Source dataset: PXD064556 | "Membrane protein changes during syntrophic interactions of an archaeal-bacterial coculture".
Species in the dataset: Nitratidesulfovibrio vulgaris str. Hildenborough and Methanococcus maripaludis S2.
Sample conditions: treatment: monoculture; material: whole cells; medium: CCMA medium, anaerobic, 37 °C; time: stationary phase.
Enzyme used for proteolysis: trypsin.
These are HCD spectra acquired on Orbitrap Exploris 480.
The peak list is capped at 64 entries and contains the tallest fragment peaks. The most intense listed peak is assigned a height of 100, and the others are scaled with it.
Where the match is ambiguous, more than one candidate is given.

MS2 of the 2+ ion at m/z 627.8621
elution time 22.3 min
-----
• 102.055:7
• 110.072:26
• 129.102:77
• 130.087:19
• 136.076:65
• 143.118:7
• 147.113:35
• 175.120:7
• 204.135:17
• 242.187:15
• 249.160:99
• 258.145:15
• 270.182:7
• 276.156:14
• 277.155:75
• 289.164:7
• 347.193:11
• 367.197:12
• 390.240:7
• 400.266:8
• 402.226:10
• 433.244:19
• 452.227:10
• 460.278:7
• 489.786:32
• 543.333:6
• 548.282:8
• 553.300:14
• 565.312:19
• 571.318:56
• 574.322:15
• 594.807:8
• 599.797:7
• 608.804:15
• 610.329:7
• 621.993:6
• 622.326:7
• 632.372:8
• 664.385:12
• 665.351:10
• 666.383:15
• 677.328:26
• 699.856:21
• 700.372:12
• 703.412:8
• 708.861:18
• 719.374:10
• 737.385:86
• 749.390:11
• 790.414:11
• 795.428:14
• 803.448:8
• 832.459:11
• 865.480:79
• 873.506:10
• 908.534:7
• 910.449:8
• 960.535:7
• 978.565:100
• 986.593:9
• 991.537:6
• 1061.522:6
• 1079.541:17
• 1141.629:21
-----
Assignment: IYLKYNLAEK (99%)
Modified residues: none
Calculated mass: 1253.7020 Da
Error: +6.1 ppm
Intensity explained: 65%
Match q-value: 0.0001
Peak labels:
ion	m/z
immonium E	102.055
y1-H2O	129.102
y1-NH3	130.087
immonium Y	136.076
y1	147.113
internal LK	242.187
a2	249.160
y2-H2O	258.145
y2	276.156
b2	277.155
y3	347.193
b3	390.240
y7²⁺	433.244
y4	460.278
y8²⁺	489.786
y9²⁺	571.318
y5	574.322
y6-H2O	719.374
y6	737.385
y7	865.480
b7	908.534
y8	978.565
y9	1141.629
Likely interfering peptide: RYVEELTSTHISVYGK [z=3] - y2 204.135, y3 367.197, b4 548.282, y5 553.300, y6 666.383, b5 677.328, b6 790.414, y7 803.448, b9 1079.541